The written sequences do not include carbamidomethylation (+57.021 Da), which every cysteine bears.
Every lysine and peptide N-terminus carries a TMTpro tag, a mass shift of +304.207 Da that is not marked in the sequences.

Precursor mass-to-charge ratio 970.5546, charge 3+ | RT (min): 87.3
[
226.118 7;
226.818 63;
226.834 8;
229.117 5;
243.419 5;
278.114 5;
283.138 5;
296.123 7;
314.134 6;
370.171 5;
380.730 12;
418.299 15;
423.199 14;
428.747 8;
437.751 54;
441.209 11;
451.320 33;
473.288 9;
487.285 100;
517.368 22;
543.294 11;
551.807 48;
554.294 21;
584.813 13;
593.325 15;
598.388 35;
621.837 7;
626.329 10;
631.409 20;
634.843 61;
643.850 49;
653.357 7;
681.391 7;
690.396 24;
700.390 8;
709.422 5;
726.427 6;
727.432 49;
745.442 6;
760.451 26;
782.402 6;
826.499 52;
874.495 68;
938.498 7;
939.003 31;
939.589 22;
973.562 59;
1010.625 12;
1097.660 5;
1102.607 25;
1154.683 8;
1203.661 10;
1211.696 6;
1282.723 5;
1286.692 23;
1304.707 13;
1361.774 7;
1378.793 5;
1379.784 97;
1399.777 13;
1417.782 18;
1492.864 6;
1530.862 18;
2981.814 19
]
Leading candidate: LVNENVQ[Deamidated]TTLIPAGGSAIVEFK
Assignment confidence: very high
Competing matches: none close
PTMs: deamidation on Q7; Monoisotopic mass: 2908.6407 Da; Precursor error: +0.4 ppm; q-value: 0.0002; Protein's organism: Bdellovibrio bacteriovorus; Neutral mass: 2908.642 Da; Residues the ladder does not order: none
Explained peaks: PAG internal (226.118), VQ[Deamidated] internal (229.117), PAGG internal (283.138), PAGGS internal (370.171), b1 (418.299), PAGGSA internal (441.209), y1 (451.320), b2 (517.368), y2 (598.388), b3 (631.409), y11-H2O++ (681.391), y11++ (690.396), y3-H2O (709.422), y3 (727.432), b4 (760.451), y4 (826.499), b5 (874.495), y5 (939.589), b6 (973.562), y6 (1010.625), y7 (1097.660), b7 (1102.607), y8 (1154.683), b8 (1203.661), y9 (1211.696), y10 (1282.723), b9-H2O (1286.692), b9 (1304.707), y11-H2O (1361.774), y11 (1379.784), b10-H2O (1399.777), b10 (1417.782), y12 (1492.864), b11 (1530.862)

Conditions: Digested with trypsin. Instrument used: Orbitrap Fusion Lumos.